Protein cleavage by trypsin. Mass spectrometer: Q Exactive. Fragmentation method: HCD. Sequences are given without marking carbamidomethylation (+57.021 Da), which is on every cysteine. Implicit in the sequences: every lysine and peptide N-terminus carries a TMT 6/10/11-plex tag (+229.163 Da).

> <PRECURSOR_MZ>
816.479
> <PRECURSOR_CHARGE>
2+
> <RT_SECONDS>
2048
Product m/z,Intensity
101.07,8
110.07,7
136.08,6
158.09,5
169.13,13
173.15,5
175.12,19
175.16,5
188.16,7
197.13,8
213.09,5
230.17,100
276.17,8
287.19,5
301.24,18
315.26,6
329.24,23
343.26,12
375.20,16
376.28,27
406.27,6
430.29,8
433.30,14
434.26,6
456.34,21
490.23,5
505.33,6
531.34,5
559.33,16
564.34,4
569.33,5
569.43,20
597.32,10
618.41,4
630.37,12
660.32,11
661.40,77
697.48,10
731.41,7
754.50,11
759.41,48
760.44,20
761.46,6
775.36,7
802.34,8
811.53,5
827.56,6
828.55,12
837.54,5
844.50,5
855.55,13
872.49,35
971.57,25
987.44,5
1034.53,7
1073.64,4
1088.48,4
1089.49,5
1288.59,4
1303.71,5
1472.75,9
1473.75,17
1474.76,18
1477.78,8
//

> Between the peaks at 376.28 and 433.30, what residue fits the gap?
The spacing comes out at 57.02. That corresponds to glycine (G), residue mass 57.02.

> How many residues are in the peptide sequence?
It contains 11 residues.

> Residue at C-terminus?
Lysine, symbol K.

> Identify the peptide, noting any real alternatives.
#1 VTEAEIVPMGK 0.99

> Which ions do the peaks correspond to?
376.28 [y1], 433.30 [y2], 564.34 [y3], 661.40 [y4], 1073.64 [y8], 1303.71 [y10], 329.24 [b1], 430.29 [b2], 559.33 [b3], 630.37 [b4], 759.41 [b5], 872.49 [b6], 971.57 [b7], 301.24 [a1], 531.34 [a3], 731.41 [a5], 844.50 [a6], 230.17 [whole tag]

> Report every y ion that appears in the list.
y1, y2, y3, y4, y8 and y10.